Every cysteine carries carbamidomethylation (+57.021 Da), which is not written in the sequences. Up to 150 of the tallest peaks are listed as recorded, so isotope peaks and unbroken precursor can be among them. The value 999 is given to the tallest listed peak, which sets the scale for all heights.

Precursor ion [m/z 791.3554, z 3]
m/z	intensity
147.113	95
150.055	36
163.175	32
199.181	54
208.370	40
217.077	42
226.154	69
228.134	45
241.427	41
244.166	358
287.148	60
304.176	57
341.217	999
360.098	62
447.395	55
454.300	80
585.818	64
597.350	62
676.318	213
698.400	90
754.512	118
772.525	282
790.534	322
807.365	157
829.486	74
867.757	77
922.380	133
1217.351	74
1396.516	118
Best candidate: FRWGEMDEDDDFDFLLPPK
Match confidence: confident
Modifications: none
Formula: C109H150N24O34S
Mass error: -1.0 ppm
Matched intensity: 62%
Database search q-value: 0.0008
From protein: Eukaryotic translation initiation factor 3 subunit G (Q9C5Y9)
Location: 12-30
Species: Arabidopsis thaliana
Observed mass: 2371.044 Da
Ion assignments: 147.113 -> y1+ | 244.166 -> y2+ | 341.217 -> y3+ | 454.300 -> y4+ | 829.486 -> y7+ | 304.176 -> b2+ | 676.318 -> b5+ | 807.365 -> b6+ | 922.380 -> b7+ | 1396.516 -> b11+ | 226.154 -> y2-H2O+ | 287.148 -> b2-NH3+

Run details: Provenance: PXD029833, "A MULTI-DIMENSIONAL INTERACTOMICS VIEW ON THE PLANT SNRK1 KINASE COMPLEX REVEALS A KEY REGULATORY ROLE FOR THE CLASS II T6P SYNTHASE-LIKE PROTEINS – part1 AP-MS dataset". Taxon: Arabidopsis thaliana. Protease: trypsin.